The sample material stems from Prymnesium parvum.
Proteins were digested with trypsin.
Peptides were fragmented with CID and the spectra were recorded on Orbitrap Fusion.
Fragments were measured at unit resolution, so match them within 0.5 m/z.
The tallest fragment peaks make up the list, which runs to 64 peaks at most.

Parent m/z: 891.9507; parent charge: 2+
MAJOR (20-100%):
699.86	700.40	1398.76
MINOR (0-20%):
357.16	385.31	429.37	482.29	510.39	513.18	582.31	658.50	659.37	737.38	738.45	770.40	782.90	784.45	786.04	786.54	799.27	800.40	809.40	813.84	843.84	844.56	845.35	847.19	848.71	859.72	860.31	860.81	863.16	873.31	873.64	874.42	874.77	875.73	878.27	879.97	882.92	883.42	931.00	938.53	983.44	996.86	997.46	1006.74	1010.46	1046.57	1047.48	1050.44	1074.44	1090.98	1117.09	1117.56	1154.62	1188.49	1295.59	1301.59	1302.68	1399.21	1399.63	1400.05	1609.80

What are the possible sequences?
GVVEPPSAAMGELEAAVR (99%)

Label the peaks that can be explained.
y6 (658.50) | y8 (844.56) | y10 (1046.57) | y11 (1117.56) | y13 (1301.59) | y14 (1398.76) | y14^2+ (699.86) | b4 (385.31) | b5 (482.29) | b8 (737.38) | y7-17 (770.40) | y16-17 (1609.80) | a4 (357.16) | precursor-18^2+ (882.92) | y10 isotope (1047.48) | y13 isotope (1302.68)

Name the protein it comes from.
Uncharacterized protein (AB1Y20_022297, A0AB34JGN7), residues 129 to 146.

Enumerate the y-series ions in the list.
y6, y8, y10, y11, y13 and y14.